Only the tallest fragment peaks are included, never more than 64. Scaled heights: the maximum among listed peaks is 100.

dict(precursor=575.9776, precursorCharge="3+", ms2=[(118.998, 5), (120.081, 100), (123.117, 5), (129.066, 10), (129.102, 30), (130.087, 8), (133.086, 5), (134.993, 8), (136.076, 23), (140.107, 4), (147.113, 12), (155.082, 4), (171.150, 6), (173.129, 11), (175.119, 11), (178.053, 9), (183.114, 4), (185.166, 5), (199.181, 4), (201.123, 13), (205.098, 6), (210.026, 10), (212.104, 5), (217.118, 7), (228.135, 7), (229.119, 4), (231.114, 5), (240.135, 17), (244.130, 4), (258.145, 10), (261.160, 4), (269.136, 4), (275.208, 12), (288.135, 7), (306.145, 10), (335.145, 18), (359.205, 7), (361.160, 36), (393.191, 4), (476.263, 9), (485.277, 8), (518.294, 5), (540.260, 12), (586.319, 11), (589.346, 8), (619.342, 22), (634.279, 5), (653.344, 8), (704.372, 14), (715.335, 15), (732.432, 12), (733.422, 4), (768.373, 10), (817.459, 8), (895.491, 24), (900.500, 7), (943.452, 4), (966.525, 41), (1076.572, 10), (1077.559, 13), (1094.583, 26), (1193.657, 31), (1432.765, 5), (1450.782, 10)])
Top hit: GAFGTVVQAYLTQDKK
Probability correct: 99%
Other candidates: none found
Calculated mass: 1724.9097 Da | Error: +0.7 ppm | Share of listed intensity explained: 62% | Bond coverage: 11 of 15 | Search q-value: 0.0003
Assigned peaks: 120.081 -> imm(F) | 129.066 -> b2 | 129.102 -> y1-H2O | 130.087 -> y1-NH3 | 136.076 -> imm(Y) | 147.113 -> y1 | 173.129 -> int TV-CO | 183.114 -> int TV-H2O | 201.123 -> int TV | 205.098 -> int FG | 228.135 -> int VQ | 240.135 -> int GTV-H2O | 244.130 -> int DK | 258.145 -> int GTV | 275.208 -> y2 | 288.135 -> int FGT-H2O | 306.145 -> int FGT | 518.294 -> y4 | 619.342 -> y5 | 732.432 -> y6 | 895.491 -> y7 | 966.525 -> y8 | 1076.572 -> y9-H2O | 1077.559 -> y9-NH3 | 1094.583 -> y9 | 1193.657 -> y10 | 1450.782 -> y13

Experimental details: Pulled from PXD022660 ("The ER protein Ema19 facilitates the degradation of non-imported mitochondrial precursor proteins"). The study's record names Chlamydomonas reinhardtii and Saccharomyces cerevisiae. Recorded for this sample: material: cell lysate; medium: full medium with 2% glucose; extract: GFP-Trap co-immunoprecipitation, on-bead tryptic digest. For digestion, trypsin was used. Which instrument? Q Exactive HF. Peaks come from MaxQuant's processed lists, in which most multiply charged fragments are given as 1+.